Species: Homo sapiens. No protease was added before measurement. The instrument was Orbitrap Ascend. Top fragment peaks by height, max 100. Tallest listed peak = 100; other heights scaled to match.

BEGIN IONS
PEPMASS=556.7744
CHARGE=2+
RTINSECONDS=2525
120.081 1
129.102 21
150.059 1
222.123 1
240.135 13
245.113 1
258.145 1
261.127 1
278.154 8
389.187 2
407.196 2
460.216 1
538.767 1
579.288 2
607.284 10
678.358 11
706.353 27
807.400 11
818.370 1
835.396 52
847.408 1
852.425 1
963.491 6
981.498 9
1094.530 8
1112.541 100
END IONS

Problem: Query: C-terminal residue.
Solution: M = methionine.

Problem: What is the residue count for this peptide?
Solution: Residue count: 9.

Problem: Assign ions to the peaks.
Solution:
150.059: y1+ +M
278.154: y2+ +K
407.196: y3+ +E
460.216: b4+
607.284: b5+ +F
706.353: b6+ +V
835.396: b7+ +E
963.491: b8+ +K
261.127: y2-NH3+
389.187: y3-H2O+
818.370: b7-NH3+
579.288: a5+
678.358: a6+
807.400: a7+
1112.541: prec+
120.081: imm. F

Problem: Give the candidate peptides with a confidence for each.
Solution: RESSFVEKM (0.99)

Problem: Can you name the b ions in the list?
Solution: b4, b5, b6, b7 and b8.

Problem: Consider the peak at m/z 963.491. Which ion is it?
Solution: The signal at m/z 963.491 is annotated b8+: the first 8 residues (RESSFVEK), charge 1+.